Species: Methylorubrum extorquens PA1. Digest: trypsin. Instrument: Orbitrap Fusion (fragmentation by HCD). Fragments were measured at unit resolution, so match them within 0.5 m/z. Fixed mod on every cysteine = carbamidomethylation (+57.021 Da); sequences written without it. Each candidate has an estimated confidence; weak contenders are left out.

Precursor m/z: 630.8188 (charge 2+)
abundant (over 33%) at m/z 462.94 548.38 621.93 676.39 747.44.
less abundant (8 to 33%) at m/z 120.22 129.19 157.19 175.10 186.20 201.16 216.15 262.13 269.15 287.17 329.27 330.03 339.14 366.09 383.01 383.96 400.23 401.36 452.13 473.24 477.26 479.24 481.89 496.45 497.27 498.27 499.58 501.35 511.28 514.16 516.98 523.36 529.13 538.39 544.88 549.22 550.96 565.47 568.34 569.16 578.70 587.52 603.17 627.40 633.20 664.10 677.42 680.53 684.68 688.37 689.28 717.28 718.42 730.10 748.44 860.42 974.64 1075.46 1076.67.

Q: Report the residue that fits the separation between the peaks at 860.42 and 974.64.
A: Delta = 114.22; match: asparagine (N) (residue mass 114.04).

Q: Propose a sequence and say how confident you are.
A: ANTNLAQATNSR
Conf.: 99%
Competing matches: none

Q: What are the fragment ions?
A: [(175.10, "y1"), (262.13, "y2"), (477.26, "y4"), (548.38, "y5"), (676.39, "y6"), (747.44, "y7"), (860.42, "y8"), (974.64, "y9"), (1075.46, "y10"), (538.39, "y10^2+"), (186.20, "b2"), (287.17, "b3"), (514.16, "b5"), (157.19, "y1-H2O"), (269.15, "b3-H2O"), (496.45, "b5-H2O"), (497.27, "b5-NH3"), (568.34, "b6-NH3"), (621.93, "p-H2O^2+"), (549.22, "y5 iso1"), (677.42, "y6 iso1"), (748.44, "y7 iso1")]

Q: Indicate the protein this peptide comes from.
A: Efflux RND transporter periplasmic adaptor subunit (KEC54_21755, A0AAX3WEU9), residues 162 to 173 (other genes whose proteins hold it: 1).

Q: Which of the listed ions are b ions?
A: b2, b3 and b5.